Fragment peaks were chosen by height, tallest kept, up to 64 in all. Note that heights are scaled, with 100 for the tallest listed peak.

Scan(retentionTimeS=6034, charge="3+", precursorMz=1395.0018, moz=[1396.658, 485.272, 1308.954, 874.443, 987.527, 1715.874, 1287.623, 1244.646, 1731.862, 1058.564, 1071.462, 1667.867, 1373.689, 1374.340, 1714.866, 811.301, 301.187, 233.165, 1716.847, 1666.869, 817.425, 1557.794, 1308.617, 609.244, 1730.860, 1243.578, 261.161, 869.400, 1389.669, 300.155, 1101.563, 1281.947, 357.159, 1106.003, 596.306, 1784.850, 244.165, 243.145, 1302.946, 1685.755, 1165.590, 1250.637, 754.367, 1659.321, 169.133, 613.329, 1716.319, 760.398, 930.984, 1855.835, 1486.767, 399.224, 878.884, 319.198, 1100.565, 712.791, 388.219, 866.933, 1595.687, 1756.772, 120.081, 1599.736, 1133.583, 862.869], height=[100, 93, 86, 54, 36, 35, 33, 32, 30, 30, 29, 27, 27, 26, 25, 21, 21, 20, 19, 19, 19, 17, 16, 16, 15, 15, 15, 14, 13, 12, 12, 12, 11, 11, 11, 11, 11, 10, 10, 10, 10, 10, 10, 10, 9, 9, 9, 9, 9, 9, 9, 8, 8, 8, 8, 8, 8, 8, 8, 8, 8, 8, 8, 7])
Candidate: LFPVC[+57.0215]HDSDESDTAKAVE[-18.0106]VQNKPM[+15.9949]IEWALGGFQPSGPK
Posterior probability: 25%
Next best: LFPVC[+57.0215]HDSDE[-18.0106]SDTAKAVEVQNKPM[+15.9949]IEWALGGFQPSGPK - 20%; LFPVC[+57.0215]HDSDESD[-18.0106]TAKAVEVQNKPM[+15.9949]IEWALGGFQPSGPK - 15%; LFPVC[+57.0215]HDSDES[-18.0106]DTAKAVEVQNKPM[+15.9949]IEWALGGFQPSGPK - 15%
Positional isomers that this scan does not fully resolve.
Measured neutral mass: 4181.984 Da
Marked peaks (best match): immonium F at 120.081, a2 at 233.165, NK internal at 243.145, y2 at 244.165, b2 at 261.161, y3 at 301.187, PVC[+57.0215] internal at 357.159, y4 at 388.219, y5 at 485.272, y6-NH3 at 596.306, PVC[+57.0215]HD internal at 609.244, y6 at 613.329, b6 at 754.367, y7 at 760.398, y8 at 817.425, b7 at 869.400, y9 at 874.443, b16-NH3++ at 878.884, y10 at 987.527, y11 at 1058.564, b9 at 1071.462, y20++ at 1100.565, b20++ at 1106.003, y12 at 1244.646, y13 at 1373.689, b25-H2O++ at 1396.658, y14 at 1486.767, y16-CH4SO at 1666.869, y16-CH4SO isotope at 1667.867, y16 at 1730.860, y16 isotope at 1731.862, b16-NH3 at 1756.772, b17-NH3 at 1855.835

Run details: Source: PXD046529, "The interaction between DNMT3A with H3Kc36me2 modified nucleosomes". This sample is of Homo sapiens origin. Sample conditions: material: recombinant DNMT3A1 (1-427) in complex with H3Kc36me2 nucleosomes; treatment: EDC/sulfo-NHS cross-linking; extract: gel bands above DNMT3A1 1-427, tryptic digest. Peptides were generated by digestion with trypsin. Instrument used: Orbitrap Fusion Lumos.